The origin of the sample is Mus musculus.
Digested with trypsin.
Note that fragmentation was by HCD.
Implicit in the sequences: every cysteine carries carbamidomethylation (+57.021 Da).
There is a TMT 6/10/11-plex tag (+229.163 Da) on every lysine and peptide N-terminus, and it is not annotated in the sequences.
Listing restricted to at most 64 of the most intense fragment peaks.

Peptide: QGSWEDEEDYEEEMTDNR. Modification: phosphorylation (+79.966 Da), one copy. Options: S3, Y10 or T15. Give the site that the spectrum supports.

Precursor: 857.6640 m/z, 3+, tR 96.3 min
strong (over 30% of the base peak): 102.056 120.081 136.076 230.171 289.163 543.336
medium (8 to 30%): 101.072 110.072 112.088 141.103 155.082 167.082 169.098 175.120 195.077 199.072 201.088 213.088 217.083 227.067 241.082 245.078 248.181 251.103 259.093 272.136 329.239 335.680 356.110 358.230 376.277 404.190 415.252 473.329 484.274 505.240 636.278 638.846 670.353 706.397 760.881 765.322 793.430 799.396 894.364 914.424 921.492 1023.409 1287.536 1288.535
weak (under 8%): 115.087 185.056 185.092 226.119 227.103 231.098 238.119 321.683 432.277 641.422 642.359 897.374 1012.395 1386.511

The site is S3, and the peptide is written QGS(ph)WEDEEDYEEEMTDNR. b5 at 897.374 and b6 at 1012.395 can be explained by S3 but not by Y10. The assignment to S3 agrees with y4 at 505.240, y5 at 636.278 and y7 at 894.364, while the assignment to T15 does not.

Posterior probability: 99%
Annotation:
- imm. Q, 101.072
- imm. E, 102.056
- imm. R-NH3, 112.088
- imm. Y, 136.076
- y1, 175.120
- tag ion, 230.171
- y2-NH3, 272.136
- y2, 289.163
- b1, 358.230
- y3, 404.190
- b2, 415.252
- b3-H3PO4, 484.274
- y4, 505.240
- y5, 636.278
- b4-H3PO4, 670.353
- y6, 765.322
- b5-H3PO4, 799.396
- y7, 894.364
- b5, 897.374
- b6-H3PO4, 914.424
- b6, 1012.395
- y8, 1023.409
- b9-H3PO4, 1287.536
- b9-H3PO4 isotope, 1288.535